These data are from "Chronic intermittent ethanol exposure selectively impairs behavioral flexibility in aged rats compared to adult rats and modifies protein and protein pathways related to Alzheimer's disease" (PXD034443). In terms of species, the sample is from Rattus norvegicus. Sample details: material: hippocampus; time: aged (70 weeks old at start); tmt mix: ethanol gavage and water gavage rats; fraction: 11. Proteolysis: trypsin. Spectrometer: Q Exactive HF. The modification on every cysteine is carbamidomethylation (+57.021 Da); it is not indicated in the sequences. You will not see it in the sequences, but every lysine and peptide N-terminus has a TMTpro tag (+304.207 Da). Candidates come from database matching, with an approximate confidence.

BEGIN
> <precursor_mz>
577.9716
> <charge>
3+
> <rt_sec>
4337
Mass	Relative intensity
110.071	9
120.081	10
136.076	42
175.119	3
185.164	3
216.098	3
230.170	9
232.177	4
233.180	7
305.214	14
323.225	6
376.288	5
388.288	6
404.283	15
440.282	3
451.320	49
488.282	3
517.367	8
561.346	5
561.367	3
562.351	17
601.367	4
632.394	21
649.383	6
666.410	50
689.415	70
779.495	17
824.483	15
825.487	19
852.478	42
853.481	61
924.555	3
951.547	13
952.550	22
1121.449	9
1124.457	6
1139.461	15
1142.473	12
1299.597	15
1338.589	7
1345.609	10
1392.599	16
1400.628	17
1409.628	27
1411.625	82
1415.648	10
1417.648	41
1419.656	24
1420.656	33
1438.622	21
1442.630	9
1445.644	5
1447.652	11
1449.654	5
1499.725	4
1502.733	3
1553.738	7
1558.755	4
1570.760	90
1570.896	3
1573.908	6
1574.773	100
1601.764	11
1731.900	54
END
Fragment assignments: -
What it could be: none found
Measured neutral mass: 1730.893 Da